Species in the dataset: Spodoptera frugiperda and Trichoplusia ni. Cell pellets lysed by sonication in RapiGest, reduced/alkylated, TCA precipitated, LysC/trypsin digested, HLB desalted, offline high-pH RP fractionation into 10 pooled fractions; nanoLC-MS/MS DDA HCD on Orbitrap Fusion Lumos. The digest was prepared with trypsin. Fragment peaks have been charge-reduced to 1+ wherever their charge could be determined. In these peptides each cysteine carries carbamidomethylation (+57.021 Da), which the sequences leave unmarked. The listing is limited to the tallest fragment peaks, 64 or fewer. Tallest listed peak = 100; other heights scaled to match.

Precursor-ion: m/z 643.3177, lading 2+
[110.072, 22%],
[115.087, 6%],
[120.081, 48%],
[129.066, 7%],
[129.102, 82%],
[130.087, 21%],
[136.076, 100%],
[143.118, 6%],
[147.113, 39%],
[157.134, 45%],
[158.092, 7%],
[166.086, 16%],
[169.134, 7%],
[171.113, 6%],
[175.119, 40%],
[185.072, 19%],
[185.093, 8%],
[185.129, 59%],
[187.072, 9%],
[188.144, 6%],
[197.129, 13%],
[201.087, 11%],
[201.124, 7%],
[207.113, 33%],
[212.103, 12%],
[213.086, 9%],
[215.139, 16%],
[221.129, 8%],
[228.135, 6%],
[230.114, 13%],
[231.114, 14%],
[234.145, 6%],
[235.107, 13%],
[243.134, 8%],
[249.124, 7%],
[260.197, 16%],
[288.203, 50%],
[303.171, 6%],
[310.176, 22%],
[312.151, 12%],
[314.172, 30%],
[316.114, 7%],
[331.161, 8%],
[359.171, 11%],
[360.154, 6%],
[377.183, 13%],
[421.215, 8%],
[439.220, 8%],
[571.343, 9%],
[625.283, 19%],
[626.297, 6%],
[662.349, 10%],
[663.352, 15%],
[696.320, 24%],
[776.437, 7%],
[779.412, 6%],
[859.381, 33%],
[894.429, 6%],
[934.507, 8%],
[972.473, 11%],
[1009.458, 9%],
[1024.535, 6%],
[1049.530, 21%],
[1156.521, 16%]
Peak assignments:
y1 147.113
y2 310.176
y3 439.220
y5 625.283
y6 696.320
y7 859.381
y8 972.473
b2 185.129
b3 314.172
y1-H2O 129.102
y1-NH3 130.087
a2 157.134
internal GEE 316.114
imm Y 136.076
Assignment: LAEIYAGEEYK
Est. probability: 99%
Alternative assignments: nothing close
Monoisotopic mass: 1284.6238 Da
Species: Spodoptera frugiperda
Measured neutral mass: 1284.621 Da
Order taken from the database: L1-A2, G7-E8